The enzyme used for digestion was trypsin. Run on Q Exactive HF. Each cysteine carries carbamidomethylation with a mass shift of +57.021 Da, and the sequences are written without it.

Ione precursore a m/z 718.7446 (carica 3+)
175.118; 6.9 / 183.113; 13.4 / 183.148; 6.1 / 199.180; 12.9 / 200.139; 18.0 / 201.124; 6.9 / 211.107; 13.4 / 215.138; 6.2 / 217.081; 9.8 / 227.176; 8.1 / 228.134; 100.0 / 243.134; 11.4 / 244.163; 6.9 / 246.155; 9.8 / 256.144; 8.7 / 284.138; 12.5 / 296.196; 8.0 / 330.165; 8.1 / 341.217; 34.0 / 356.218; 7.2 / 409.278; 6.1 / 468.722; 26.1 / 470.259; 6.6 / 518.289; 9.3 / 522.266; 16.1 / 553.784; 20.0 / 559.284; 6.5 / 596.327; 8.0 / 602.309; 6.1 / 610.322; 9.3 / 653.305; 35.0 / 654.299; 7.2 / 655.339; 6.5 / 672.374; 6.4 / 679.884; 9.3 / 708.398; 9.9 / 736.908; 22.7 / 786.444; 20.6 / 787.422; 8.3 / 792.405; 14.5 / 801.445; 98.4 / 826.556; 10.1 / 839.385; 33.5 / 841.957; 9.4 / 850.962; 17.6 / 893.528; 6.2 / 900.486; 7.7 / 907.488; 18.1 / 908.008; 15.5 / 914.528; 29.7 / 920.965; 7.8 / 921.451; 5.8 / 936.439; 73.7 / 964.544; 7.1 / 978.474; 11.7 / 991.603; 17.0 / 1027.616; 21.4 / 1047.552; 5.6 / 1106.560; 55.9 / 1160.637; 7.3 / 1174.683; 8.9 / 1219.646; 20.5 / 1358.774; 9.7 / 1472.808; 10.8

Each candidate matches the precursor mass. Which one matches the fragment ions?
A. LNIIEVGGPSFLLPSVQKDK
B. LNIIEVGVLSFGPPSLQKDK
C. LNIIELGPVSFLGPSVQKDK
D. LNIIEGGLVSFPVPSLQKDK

A fits best. b and y ions that find a matching peak: 14 for A, 8 for B, 6 for C and 6 for D.

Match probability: 99%
Peak labels: {"518.289": "y4", "801.445": "y7", "914.528": "y8", "1027.616": "y9", "1174.683": "y10", "1358.774": "y12", "679.884": "y12++", "708.398": "y13++", "1472.808": "y14", "736.908": "y14++", "786.444": "y15++", "850.962": "y16++", "228.134": "b2", "341.217": "b3", "841.957": "y16-H2O++", "211.107": "b2-NH3", "200.139": "a2", "199.180": "internal II-CO", "215.138": "internal IE-CO", "227.176": "internal II", "243.134": "internal IE", "356.218": "internal IIE", "470.259": "internal NIIE", "655.339": "internal PSVQKD"}
Likely interfering peptide: AKDFRPLYDIPWMFEAR [z=3] - y1 175.118, y2 246.155, y4 522.266, y5 653.305, y6 839.385, y7 936.439, b9 1106.560, b10 1219.646